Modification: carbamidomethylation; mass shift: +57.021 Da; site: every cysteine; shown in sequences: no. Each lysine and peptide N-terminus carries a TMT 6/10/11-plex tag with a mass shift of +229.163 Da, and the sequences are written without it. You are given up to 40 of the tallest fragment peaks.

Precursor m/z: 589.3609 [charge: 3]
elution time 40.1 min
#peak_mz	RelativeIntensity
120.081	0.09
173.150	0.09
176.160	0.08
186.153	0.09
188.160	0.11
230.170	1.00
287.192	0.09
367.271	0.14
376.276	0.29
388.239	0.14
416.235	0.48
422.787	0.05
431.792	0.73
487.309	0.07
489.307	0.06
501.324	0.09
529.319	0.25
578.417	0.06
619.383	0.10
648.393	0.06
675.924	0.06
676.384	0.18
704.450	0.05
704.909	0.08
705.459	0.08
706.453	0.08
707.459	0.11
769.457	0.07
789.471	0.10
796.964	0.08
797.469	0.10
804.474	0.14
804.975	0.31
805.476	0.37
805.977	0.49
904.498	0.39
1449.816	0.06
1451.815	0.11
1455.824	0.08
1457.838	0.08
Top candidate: GEIFLDEKK 0.99
Calculated mass: 1765.0594 Da
Mass error: +0.8 ppm
Matched intensity: 62%
Bonds covered: 8 of 8
From protein: Peroxiredoxin-like 2A (Prxl2a, Q9CYH2)
Precursor neutral mass: 1765.061 Da
Residues the ladder does not order: none
Annotation: 120.081 = F immonium; 230.170 = intact tag; 287.192 = b1; 367.271 = y2++; 376.276 = y1; 388.239 = a2; 416.235 = b2; 422.787 = y3-H2O++; 431.792 = y3++; 487.309 = internal-EK; 489.307 = y4++; 501.324 = a3; 529.319 = b3; 619.383 = y6++; 648.393 = a4; 675.924 = y7++; 676.384 = b4; 789.471 = b5; 904.498 = b6

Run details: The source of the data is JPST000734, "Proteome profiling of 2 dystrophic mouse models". The sample derives from Mus musculus. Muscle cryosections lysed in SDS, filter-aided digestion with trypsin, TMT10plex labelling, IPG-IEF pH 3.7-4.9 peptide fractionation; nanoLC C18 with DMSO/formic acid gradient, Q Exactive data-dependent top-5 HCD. Recorded for this sample: strain: C57BL/6 background; material: tibialis anterior muscle; health: mixed: healthy and Duchenne muscular dystrophy models; time: 16 weeks of age; multiplexed genotypes: wild type, mdx, mdx52 (3 mice each); fraction: IEF fraction 63. The peptides come from proteins digested with trypsin. Spectra from Q Exactive, fragmentation method HCD.